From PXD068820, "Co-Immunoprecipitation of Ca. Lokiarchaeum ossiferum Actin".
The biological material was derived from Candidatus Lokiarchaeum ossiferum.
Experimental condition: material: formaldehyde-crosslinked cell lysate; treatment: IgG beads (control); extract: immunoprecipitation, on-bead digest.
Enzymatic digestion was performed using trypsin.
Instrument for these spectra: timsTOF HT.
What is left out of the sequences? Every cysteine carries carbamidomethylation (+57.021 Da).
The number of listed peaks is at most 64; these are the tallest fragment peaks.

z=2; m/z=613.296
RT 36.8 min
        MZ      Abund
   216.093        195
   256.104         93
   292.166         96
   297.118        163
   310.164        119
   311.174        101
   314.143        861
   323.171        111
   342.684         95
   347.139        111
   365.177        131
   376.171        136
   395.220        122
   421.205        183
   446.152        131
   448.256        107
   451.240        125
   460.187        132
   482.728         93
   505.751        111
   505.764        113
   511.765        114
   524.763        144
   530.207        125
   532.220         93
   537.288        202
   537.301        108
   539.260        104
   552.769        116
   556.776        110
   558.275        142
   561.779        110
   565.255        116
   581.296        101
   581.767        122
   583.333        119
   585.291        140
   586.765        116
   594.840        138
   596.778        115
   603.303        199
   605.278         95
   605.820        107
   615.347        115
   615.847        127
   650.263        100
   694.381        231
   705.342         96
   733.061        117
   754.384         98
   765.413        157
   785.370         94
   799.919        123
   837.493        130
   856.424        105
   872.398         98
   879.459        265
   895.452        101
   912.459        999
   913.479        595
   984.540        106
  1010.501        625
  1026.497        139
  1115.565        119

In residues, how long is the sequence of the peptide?
The peptide has 11 residues.

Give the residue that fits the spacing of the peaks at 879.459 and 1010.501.
Taking the difference yields 131.042, in agreement with methionine (M), residue mass 131.040.

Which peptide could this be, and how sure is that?
SQMNALDYVGK
Probability: 0.99

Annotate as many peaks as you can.
  347.14 b3
  448.26 y4-H2O
  505.75 y9²⁺
  532.22 b5
  581.30 y5
  694.38 y6
  765.41 y7
  879.46 y8
  1010.50 y9